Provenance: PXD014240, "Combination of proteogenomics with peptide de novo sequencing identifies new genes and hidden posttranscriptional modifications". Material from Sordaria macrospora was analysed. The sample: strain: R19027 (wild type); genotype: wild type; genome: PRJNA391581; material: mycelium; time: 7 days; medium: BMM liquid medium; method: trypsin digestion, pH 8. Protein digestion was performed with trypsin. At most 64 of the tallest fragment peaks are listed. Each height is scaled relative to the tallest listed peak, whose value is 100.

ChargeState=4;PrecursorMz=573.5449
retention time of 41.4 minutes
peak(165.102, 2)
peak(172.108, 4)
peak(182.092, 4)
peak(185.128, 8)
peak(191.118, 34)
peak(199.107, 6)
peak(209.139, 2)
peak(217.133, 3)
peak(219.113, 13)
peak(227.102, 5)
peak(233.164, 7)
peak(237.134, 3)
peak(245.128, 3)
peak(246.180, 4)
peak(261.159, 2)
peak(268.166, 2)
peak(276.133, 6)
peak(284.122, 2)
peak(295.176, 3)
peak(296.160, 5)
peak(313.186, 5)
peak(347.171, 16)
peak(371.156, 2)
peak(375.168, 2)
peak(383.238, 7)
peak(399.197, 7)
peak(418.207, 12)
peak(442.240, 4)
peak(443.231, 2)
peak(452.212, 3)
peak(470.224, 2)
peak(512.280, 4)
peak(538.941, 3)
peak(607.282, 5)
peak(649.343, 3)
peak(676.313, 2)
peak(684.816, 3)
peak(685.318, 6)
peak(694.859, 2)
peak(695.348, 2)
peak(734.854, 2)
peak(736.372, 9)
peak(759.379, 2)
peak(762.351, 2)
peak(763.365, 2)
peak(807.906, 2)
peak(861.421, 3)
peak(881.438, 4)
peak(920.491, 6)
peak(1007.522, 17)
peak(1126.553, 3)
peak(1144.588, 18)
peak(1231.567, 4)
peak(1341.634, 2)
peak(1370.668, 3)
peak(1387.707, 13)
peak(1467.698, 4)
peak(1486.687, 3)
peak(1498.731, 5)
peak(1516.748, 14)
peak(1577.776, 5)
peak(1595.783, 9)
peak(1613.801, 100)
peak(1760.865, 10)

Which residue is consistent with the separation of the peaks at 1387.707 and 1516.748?
Gap of 129.041 observed, consistent with residue mass 129.043 for glutamate (E).

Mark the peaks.
y2 +VK: 246.18
y3 +H: 383.24
y4 +E: 512.28
y5 +H: 649.34
y6 +S: 736.37
y8 +LA: 920.49
y9 +S: 1007.52
y10 +H: 1144.59
y13 +GSV: 1387.71
y14 +E: 1516.75
y15 +P: 1613.80
y16 +F: 1760.87
b2 +AF: 219.11
b3 +Q: 347.17
b4 +A: 418.21
y13-NH3: 1370.67
y14-H2O: 1498.73
y15-H2O: 1595.78
b17-H2O 2+: 881.44
a2: 191.12
internal AI: 185.13
internal PE-CO: 199.11
internal VH-CO: 209.14
internal FP-CO: 217.13
internal PE: 227.10
internal IF-CO: 233.16
internal VH: 237.13
internal FP: 245.13
internal IF: 261.16
internal FQ: 276.13
internal PEG: 284.12
internal QAI: 313.19
internal PEGS: 371.16
internal PEGSV: 470.22
internal PEGSVH: 607.28

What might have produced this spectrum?
AFQAIFPEGSVHSLASHEHVK
Match confidence: 0.99

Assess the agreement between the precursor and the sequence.
Error in ppm: +0.4 (calculated m/z 573.5446).

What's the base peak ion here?
The ion y15 gives the peak at m/z 1613.801; it corresponds to the last 15 residues (PEGSVHSLASHEHVK), charge 1+.